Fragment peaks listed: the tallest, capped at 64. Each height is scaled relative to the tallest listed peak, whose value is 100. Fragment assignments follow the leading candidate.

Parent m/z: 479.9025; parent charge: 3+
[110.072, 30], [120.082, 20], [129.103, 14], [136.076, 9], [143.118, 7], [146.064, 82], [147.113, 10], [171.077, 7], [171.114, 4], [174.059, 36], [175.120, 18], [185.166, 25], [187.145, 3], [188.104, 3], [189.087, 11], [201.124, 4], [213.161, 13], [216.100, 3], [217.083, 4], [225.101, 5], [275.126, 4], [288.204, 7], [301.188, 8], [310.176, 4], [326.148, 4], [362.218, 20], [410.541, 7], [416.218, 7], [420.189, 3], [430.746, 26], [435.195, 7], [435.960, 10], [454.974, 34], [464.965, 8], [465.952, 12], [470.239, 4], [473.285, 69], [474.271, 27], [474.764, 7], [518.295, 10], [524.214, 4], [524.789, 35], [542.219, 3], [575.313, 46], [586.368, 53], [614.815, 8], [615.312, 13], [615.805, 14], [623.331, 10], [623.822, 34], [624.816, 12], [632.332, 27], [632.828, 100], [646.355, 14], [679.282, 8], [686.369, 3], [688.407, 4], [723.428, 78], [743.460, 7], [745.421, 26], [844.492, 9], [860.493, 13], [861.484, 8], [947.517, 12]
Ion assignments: imm(H) at 110.072, IG-CO internal at 143.118, TS-H2O internal at 171.077, IG internal at 171.114, y1 at 175.120, NT-CO internal at 188.104, TS internal at 189.087, NT internal at 216.100, SH internal at 225.101, HH internal at 275.126, y2 at 288.204, TSH internal at 326.148, y6 2+ at 362.218, y7 2+ at 430.746, y4 at 473.285, y8 2+ at 474.271, y9 2+ at 524.789, y10 2+ at 575.313, y5 at 586.368, y11-H2O 2+ at 623.331, y11-NH3 2+ at 623.822, y11 2+ at 632.332, y6 at 723.428, y7 at 860.493, y8 at 947.517
Candidate peptides:
  [Carbamyl]-MNTTSHHIGQLR | 0.90
Modifications: carbamylation on the N-terminus | Calculated mass: 1436.6943 Da | Mass error: -6.0 ppm | Bonds covered: 10 of 11 | Order not fixed by the main ion series: G9-Q10

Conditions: Biological source: Homo sapiens. These are HCD spectra.